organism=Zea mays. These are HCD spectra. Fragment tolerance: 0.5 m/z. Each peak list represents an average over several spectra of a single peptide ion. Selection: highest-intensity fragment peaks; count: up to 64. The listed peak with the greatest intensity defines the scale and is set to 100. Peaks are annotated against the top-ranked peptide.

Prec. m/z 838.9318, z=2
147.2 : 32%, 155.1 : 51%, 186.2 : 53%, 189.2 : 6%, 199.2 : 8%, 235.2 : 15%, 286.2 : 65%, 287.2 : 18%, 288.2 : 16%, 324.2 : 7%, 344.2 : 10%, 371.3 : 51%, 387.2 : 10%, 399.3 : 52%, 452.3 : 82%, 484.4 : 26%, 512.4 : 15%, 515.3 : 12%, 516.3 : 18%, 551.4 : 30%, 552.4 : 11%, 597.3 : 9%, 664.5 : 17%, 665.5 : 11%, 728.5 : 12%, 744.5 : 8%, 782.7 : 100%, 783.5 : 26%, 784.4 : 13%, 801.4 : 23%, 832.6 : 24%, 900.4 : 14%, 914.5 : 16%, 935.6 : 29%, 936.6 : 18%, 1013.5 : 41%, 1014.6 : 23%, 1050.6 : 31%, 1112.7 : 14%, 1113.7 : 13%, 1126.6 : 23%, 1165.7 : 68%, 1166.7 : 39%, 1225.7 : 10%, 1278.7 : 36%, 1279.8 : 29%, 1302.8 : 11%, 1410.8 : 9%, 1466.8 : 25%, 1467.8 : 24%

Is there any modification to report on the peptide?
No, nothing to report.

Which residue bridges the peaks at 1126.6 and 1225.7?
The gap amounts to 99.1; the matching residue is valine (V) at residue mass 99.1.

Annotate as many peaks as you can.
y1+ 147.2, y4+ 452.3, y5+ 551.4, y6+ 664.5, y9+ 935.6, y10+ 1050.6, y11+ 1165.7, y12+ 1278.7, y14+ 1466.8, y15++ 782.7, b4+ 399.3, b5+ 512.4, b9+ 914.5, b10+ 1013.5, b11+ 1126.6, b12+ 1225.7, a4+ 371.3, a5+ 484.4, y5+ isotope 552.4, y9+ isotope 936.6, b10+ isotope 1014.6, y11+ isotope 1166.7, y12+ isotope 1279.8, y14+ isotope 1467.8

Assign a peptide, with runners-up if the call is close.
LPGMIDDGDVLVFASK
ID confidence: 99%
Close rivals: none

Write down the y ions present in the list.
y1, y4, y5, y6, y9, y10, y11, y12, y14 and y15.

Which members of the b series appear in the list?
b4, b5, b9, b10, b11 and b12.

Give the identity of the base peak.
The ion observed at m/z 782.7 is y15++. It represents the last 15 residues (PGMIDDGDVLVFASK), charge 2+.